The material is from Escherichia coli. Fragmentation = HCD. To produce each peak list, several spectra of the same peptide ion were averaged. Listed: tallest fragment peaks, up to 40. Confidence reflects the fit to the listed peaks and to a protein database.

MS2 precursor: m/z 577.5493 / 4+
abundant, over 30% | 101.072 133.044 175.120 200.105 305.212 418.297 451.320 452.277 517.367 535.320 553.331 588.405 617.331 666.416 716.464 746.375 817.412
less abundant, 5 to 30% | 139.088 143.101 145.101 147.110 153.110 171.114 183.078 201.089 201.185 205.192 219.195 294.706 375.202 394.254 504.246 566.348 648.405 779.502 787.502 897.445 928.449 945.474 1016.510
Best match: [iTRAQ8plex]-FTLLPTC[Carbamidomethyl]C[Carbamidomethyl]LGNC[Carbamidomethyl]DK[iTRAQ8plex]
Est. probability: 99%
Alternative assignments: none
Modifications: an iTRAQ 8-plex tag on the N-terminus, carbamidomethylation on C7, carbamidomethylation on C8, carbamidomethylation on C12 and an iTRAQ 8-plex tag on K14; Chemical formula: C85[13C]14H163N25[15N]2O29S3; Calculated mass: 2306.1683 Da; Explained intensity: 28%; Cleavages seen: 6 of 13; From protein: NADH-quinone oxidoreductase subunit E (nuoE, P0AFD1); Position in protein: 126-139; Protein's organism: Escherichia coli; Order taken from the database: F1-T2, P5-L9, G10-C12
Annotated peaks: 133.044 -> imm. C(cam) | 305.212 -> cleaved tag | 451.320 -> y1 | 535.320 -> b2-H2O | 553.331 -> b2 | 566.348 -> y2 | 648.405 -> b3-H2O | 666.416 -> b3 | 779.502 -> b4 | 897.445 -> y5